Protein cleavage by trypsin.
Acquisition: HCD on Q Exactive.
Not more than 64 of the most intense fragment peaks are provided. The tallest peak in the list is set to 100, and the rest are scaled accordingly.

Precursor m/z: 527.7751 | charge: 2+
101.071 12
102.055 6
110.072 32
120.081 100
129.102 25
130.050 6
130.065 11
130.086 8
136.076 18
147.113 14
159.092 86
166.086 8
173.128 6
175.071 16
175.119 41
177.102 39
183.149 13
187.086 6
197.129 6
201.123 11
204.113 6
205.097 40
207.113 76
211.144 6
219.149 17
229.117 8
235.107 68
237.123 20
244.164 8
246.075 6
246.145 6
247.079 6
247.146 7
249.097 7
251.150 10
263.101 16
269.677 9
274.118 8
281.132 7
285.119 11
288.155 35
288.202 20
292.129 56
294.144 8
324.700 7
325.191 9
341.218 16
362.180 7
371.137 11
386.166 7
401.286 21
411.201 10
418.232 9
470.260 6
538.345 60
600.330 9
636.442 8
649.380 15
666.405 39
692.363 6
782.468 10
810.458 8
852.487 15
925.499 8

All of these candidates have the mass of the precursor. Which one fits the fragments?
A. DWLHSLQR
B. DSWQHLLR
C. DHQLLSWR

Answer: B, DSWQHLLR.

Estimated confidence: 99%
Annotation: Imm-W 159.092; y_4 538.345; y_1 175.119; y_5 666.405; Imm-H 110.072; y_3 401.286; y_2 288.202; a_2 175.071; y_5-17 649.380; y_6 852.487; Imm-Q 101.071; b_3-18 371.137; y_5-17(2+) 325.191; y_6-17(2+) 418.232; y_4(2+) 269.677; y_7(2+) 470.260